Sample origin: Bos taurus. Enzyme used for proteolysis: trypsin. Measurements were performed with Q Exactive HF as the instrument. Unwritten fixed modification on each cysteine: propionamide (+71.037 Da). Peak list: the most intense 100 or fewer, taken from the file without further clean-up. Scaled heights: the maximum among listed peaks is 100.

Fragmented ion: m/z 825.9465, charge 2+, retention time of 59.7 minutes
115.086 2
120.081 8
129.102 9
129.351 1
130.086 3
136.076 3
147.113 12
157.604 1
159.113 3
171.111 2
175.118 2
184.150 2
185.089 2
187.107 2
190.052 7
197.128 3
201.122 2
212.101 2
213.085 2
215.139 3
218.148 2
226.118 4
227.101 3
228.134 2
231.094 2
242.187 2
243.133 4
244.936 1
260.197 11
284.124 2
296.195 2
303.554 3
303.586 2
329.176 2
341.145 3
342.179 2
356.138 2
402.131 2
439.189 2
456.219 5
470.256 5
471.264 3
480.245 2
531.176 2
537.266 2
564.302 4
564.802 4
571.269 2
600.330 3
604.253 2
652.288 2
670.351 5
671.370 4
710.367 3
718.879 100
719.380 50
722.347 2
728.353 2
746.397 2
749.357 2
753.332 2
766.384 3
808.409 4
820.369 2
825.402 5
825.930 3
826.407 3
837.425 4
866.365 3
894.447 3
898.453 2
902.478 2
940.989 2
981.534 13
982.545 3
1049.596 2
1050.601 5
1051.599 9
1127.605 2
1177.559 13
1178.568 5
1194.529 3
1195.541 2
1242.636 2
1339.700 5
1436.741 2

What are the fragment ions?
y1 +K at 147.113, y2 +L at 260.197, y6 at 600.330, y7 +A at 671.370, y10 +PNV at 981.534, y12 +FN at 1242.636, y13 +P at 1339.700, y14 +P at 1436.741, y14++ at 718.879, b2 +LT at 215.139, b6 at 670.351, y1-H2O at 129.102, y1-NH3 at 130.086, y2-H2O at 242.187, y14-NH3++ at 710.367, b2-H2O at 197.128, int(VA) at 171.111, int(NP) at 212.101, int(AGP) at 226.118, int(VAG) at 228.134, int(PAD) at 284.124, int(GPAD) at 341.145, int(PPF) at 342.179, imm F at 120.081, y14++ 13C at 719.380, y10 13C at 982.545

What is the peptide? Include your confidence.
LTPPFNPNVAGPADLK 99%

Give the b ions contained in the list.
b2 and b6.

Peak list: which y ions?
y1, y2, y6, y7, y10, y12, y13 and y14.

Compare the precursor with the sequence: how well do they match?
The mass error is +0.4 ppm, as the calculated m/z is 825.9461.

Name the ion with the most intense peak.
The signal at m/z 718.879 corresponds to y14++, namely the last 14 residues (PPFNPNVAGPADLK), charge 2+.